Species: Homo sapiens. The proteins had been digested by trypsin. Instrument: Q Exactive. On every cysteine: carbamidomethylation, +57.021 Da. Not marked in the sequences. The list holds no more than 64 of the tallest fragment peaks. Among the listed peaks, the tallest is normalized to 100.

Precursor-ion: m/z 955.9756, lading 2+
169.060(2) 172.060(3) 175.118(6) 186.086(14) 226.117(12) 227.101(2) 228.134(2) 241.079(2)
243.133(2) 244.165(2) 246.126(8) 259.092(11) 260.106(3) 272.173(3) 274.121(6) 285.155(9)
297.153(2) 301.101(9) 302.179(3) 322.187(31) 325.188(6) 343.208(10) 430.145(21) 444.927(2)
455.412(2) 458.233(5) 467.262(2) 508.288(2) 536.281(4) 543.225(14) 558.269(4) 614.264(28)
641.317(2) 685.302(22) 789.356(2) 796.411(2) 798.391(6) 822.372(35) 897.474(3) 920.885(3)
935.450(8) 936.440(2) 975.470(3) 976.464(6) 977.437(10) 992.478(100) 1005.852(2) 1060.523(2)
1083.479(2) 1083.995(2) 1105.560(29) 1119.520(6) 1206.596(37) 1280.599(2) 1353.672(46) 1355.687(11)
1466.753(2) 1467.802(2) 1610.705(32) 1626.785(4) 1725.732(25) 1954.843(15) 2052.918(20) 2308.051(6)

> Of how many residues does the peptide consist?
The peptide has 17 residues.

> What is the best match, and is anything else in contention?
GQVCIFTIGIGNDVDFR
Probability: 0.99
Other candidates: none

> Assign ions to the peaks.
m/z 175.118: y1
m/z 322.187: y2
m/z 536.281: y4
m/z 822.372: y7
m/z 935.450: y8
m/z 992.478: y9
m/z 1105.560: y10
m/z 1206.596: y11
m/z 1353.672: y12
m/z 1466.753: y13
m/z 1626.785: y14
m/z 186.086: b2
m/z 285.155: b3
m/z 558.269: b5
m/z 169.060: b2-NH3
m/z 789.356: b7-NH3
m/z 228.134: QV internal
m/z 246.126: CI-CO internal
m/z 260.106: VC internal
m/z 274.121: CI internal

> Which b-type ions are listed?
b2, b3 and b5.

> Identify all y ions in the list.
y1, y2, y4, y7, y8, y9, y10, y11, y12, y13 and y14.

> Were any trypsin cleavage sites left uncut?
No, none.

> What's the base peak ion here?
m/z 992.478 is identified as y9, representing the last 9 residues (GIGNDVDFR), charge 1+.